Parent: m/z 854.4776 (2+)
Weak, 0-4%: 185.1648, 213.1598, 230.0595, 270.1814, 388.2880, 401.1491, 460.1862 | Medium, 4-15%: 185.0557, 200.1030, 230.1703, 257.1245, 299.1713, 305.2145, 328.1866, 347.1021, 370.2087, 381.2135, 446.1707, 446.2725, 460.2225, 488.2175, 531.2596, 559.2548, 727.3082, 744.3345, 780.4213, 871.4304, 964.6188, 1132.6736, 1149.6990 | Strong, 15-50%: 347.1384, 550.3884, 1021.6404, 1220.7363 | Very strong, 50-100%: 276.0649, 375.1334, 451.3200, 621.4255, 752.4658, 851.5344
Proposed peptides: {"C[Carbamidomethyl]DVIAQGIVMAVK[TMTpro]": "99%"}
Calculated mass: 1706.9384 Da
Error: +1.3 ppm
Intensity explained: 91%
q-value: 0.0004
Protein match: Succinate--CoA ligase [ADP-forming] subunit beta, mitochondrial (Sucla2, Q9Z2I9)
Taxon: Mus musculus
Order taken from the database: C1-D2
Annotation:
b3 375.1334
y1 451.3200
b2 276.0649
y4 752.4658
y5 851.5344
y3 621.4255
y2 550.3884
y7 1021.6404
a3 347.1384
y9 1220.7363
b4 488.2175
y8 1149.6990
b7 744.3345
y6 964.6188
b5 559.2548
y8-NH3 1132.6736
internal IAQG 370.2087
a4 460.2225
internal AQG 257.1245
internal AQ 200.1030
cleaved tag 305.2145
internal QGI 299.1713
b7-NH3 727.3082
internal DVI 328.1866
a5 531.2596
internal GIV 270.1814
internal VI 213.1598
internal VI-CO 185.1648

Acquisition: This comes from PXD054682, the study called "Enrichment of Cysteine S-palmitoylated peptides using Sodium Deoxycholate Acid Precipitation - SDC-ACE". Organisms in this study: Acyrthosiphon pisum and Mus musculus. Conditions of this sample: material: tissue membrane protein fraction (pooled TMT mix of six tissues); tmt channels: kidney, heart, brain, liver, brown adipose tissue, white adipose tissue (2 replicates each), tissue mixture; extract: SDC-ACE enriched de-palmitoylated peptides; method: TMTpro labelling, high pH RP fractionation, Orbitrap Exploris 480, HCD; fraction: high pH fraction 05. Digestion: trypsin. Fragmentation technique: HCD.